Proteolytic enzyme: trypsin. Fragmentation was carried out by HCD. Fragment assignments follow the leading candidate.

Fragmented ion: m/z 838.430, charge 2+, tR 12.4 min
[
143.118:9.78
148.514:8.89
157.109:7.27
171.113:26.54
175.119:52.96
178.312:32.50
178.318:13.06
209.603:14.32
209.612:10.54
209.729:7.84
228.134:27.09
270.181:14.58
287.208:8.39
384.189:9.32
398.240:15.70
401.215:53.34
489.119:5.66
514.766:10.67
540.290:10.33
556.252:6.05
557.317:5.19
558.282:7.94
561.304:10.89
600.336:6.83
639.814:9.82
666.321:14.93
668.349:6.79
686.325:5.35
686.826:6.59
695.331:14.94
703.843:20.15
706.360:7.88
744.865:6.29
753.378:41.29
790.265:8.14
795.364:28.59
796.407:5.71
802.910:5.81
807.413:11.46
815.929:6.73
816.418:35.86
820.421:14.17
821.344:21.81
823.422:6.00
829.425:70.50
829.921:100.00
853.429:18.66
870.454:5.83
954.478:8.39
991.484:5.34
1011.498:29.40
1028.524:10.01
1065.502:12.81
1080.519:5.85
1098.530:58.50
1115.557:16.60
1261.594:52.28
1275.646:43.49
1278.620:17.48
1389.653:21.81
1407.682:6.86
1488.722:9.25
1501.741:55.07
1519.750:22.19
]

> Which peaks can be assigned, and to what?
  175.119 y1 +R
  401.215 y3 +PE
  557.317 y4 +R
  870.454 y7 +GQQ
  1028.524 y9 +GT
  514.766 y9++
  1115.557 y10 +S
  558.282 y10++
  1278.620 y11 +Y
  639.814 y11++
  703.843 y12++ +Q
  753.378 y13++ +V
  802.910 y14++ +V
  171.113 b2 +AV
  270.181 b3 +V
  398.240 b4 +Q
  561.304 b5 +Y
  991.484 b10
  1275.646 b12 +QR
  1501.741 b14 +PE
  157.109 y1-H2O
  384.189 y3-NH3
  540.290 y4-NH3
  668.349 y5-NH3
  796.407 y6-NH3
  853.429 y7-NH3
  954.478 y8-NH3
  1011.498 y9-NH3
  1098.530 y10-NH3
  1261.594 y11-NH3
  1389.653 y12-NH3
  695.331 y12-NH3++
  1488.722 y13-NH3
  744.865 y13-NH3++
  143.118 a2
  829.425 prec-H2O++
  829.921 prec-NH3++
  228.134 internal VQ

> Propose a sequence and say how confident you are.
AVVQYSGTGQQRPER
ID confidence: very high, 99%
Close rivals: nothing close

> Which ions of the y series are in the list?
y1, y3, y4, y7, y9, y10, y11, y12, y13 and y14.

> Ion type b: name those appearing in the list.
b2, b3, b4, b5, b10, b12 and b14.

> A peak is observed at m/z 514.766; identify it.
At m/z 514.766: y9++, corresponding to the last 9 residues (GTGQQRPER), charge 2+.

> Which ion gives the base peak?
You are looking at prec-NH3++ at m/z 829.921, which corresponds to the whole peptide after loss of ammonia.